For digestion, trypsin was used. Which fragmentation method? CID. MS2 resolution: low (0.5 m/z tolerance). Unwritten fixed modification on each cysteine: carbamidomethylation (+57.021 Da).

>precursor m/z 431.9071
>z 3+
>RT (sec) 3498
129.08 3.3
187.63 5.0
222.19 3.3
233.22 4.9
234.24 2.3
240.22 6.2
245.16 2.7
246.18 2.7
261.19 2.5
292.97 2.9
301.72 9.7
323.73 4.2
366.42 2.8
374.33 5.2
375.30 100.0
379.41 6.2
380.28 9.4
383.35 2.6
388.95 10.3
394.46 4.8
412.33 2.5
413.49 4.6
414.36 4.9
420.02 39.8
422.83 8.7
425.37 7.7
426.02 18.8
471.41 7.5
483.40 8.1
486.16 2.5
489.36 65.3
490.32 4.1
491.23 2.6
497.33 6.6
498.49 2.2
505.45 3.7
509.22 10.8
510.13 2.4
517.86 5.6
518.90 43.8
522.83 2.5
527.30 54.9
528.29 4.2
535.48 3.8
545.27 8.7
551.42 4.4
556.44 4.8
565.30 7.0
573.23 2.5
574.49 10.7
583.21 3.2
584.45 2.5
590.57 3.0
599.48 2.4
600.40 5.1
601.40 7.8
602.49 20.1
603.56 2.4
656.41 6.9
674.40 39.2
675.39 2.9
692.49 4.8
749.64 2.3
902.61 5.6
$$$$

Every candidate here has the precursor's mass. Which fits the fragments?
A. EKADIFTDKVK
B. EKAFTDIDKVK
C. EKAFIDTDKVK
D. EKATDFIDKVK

It is D, EKATDFIDKVK.

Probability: 0.99
Peak labels:
- 240.22: b(2)-H2O
- 301.72: y(5)^2
- 374.33: y(3)
- 375.30: y(6)^2
- 388.95: y(10)^3
- 426.02: prec-H2O^3
- 483.40: y(8)^2
- 489.36: y(4)
- 490.32: y(4) 13C
- 518.90: y(9)^2
- 527.30: b(5)-H2O
- 545.27: b(5)
- 574.49: b(10)^2
- 602.49: y(5)
- 603.56: y(5) 13C
- 674.40: b(6)-H2O
- 675.39: b(6)-H2O 13C
- 692.49: b(6)
- 749.64: y(6)